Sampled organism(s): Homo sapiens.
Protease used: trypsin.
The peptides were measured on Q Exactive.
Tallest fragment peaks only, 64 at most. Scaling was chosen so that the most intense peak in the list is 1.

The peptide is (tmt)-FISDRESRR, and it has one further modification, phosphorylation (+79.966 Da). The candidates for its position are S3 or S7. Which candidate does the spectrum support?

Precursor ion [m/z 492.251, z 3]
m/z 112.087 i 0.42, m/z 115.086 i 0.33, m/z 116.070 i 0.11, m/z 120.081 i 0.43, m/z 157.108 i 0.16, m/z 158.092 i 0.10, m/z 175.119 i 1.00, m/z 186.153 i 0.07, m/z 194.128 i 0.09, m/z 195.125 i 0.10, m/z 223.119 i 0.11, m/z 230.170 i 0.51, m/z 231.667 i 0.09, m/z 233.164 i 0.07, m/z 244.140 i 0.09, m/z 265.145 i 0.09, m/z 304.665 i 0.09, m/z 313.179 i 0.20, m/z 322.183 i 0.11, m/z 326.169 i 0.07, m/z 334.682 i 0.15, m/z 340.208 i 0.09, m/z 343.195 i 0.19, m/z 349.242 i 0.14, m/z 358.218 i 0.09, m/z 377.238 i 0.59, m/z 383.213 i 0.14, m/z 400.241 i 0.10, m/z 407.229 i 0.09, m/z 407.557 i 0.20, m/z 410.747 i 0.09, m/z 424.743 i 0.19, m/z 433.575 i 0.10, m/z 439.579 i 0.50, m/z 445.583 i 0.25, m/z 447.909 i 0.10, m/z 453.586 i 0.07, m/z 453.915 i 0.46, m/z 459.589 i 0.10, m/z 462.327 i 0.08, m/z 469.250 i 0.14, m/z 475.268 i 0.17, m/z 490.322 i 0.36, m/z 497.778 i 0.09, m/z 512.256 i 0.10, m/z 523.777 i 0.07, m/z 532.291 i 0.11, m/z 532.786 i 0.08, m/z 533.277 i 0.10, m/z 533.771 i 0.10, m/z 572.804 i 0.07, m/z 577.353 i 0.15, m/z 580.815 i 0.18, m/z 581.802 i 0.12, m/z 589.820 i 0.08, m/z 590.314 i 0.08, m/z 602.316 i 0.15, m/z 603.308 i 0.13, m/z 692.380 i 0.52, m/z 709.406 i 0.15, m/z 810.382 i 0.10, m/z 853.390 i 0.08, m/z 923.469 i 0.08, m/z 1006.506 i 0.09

Modification at S7 explains b5^2 at 424.743, b3 at 577.353 and b4 at 692.380; modification at S3 does not. It sits on S7: (tmt)-FISDRES(ph)RR.

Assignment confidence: 0.99
Explained peaks:
ion	m/z
imm R-NH3	112.087
imm F	120.081
y1-H2O	157.108
y1-NH3	158.092
y1	175.119
tag ion	230.170
y4-H3PO4^2	265.145
y5-H3PO4^2	343.195
a1	349.242
b1	377.238
y3-H3PO4	400.241
b5^2	424.743
p-H3PO4^3	459.589
a2	462.327
b2	490.322
b7-H3PO4^2	523.777
b3	577.353
b4	692.380